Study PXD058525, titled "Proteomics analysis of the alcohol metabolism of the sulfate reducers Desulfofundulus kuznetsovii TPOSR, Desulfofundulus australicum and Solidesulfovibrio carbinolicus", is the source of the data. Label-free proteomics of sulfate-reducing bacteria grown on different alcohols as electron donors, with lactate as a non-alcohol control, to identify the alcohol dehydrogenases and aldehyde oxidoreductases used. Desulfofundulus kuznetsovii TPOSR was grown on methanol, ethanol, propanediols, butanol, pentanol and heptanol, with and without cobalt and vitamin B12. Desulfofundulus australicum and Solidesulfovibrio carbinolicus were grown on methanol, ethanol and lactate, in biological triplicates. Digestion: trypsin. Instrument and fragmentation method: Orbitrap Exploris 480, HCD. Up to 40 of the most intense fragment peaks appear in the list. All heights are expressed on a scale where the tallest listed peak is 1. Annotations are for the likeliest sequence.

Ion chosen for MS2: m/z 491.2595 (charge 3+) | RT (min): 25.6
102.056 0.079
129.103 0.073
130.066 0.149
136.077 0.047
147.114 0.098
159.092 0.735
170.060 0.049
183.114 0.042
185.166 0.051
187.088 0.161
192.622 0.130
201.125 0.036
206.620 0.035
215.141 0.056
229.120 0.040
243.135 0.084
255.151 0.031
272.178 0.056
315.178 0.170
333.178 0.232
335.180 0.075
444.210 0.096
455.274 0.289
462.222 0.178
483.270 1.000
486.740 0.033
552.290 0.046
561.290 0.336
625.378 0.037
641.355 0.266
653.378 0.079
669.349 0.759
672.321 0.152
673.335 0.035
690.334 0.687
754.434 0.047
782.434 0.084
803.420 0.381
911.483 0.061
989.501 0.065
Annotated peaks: 102.056: immonium E, 129.103: y1-H2O, 147.114: y1, 159.092: immonium W, 201.125: int EV-CO, 206.620: b4²⁺, 215.141: int LE-CO, 229.120: int EV, 243.135: int LE, 315.178: b3, 333.178: y3, 335.180: b6²⁺, 444.210: y4-H2O, 455.274: a5, 462.222: y4, 483.270: b5, 486.740: y8-NH3²⁺, 561.290: y5, 641.355: a6, 669.349: b6, 672.321: y6-H2O, 690.334: y6, 754.434: a7, 782.434: b7, 803.420: y7, 911.483: b8, 989.501: y8
Possible sequences:
1. RGTPAWLEVEGEK (99%)
Formula: C65H102N18O21
Cleavages seen: 9 of 12
Protein: Small ribosomal subunit protein uS4 (rpsD, A0A4P6HSP9)
Protein positions: 167-179
Neutral mass: 1470.757 Da